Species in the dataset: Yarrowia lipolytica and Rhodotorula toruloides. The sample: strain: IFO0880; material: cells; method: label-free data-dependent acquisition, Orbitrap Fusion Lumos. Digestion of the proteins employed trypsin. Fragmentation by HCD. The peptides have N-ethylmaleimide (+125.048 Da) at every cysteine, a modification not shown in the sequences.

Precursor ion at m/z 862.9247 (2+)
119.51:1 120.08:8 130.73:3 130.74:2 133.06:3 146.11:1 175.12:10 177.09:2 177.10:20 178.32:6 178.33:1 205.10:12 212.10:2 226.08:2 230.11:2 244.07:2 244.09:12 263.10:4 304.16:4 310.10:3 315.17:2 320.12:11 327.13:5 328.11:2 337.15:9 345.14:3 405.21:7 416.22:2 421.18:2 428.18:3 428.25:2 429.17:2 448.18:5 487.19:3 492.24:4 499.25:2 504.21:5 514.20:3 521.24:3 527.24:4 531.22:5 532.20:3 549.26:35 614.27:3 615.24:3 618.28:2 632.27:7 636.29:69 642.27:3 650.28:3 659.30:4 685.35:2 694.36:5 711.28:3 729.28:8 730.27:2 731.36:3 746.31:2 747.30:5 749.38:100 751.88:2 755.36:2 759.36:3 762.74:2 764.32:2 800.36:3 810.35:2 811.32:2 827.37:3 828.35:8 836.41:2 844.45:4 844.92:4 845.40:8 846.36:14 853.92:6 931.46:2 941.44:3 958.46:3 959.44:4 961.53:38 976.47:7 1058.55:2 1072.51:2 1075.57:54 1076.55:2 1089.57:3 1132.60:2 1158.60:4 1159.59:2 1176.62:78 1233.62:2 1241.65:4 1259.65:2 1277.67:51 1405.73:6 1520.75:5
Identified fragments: {"y1": 175.12, "y2": 304.16, "y3": 405.21, "y4": 492.24, "y5": 549.26, "y6": 636.29, "y7": 749.38, "y9": 961.53, "y10": 1075.57, "y11": 1176.62, "y12": 1277.67, "y13": 1405.73, "y14": 1520.75, "b2": 205.10, "b3": 320.12, "b4": 448.18, "b6": 650.28, "b7": 764.32, "b9": 976.47, "b10": 1089.57, "b12": 1233.62, "y6-H2O": 618.28, "y7-H2O": 731.36, "y8-H2O": 844.45, "y10-NH3": 1058.55, "y11-H2O": 1158.60, "y11-NH3": 1159.59, "y12-H2O": 1259.65, "y13-H2O++": 694.36, "y14-H2O++": 751.88, "b5-H2O": 531.22, "b5-NH3": 532.20, "b6-H2O": 632.27, "b7-H2O": 746.31, "b7-NH3": 747.30, "b8-NH3": 846.36, "b9-H2O": 958.46, "b9-NH3": 959.44, "a2": 177.10, "precursor-H2O++": 853.92, "internal QT-H2O": 212.10, "internal QT": 230.11, "internal DQ": 244.09, "internal FD": 263.10, "internal TNV": 315.17, "internal DQT-H2O": 327.13, "internal DQT": 345.14, "internal TTNV": 416.22, "internal TNVI": 428.25, "immonium F": 120.08}
Call: GFDQTTNVILSGSTER [confident, 99%]
Modifications: none; Precursor error: -1.6 ppm; Explained intensity: 82%; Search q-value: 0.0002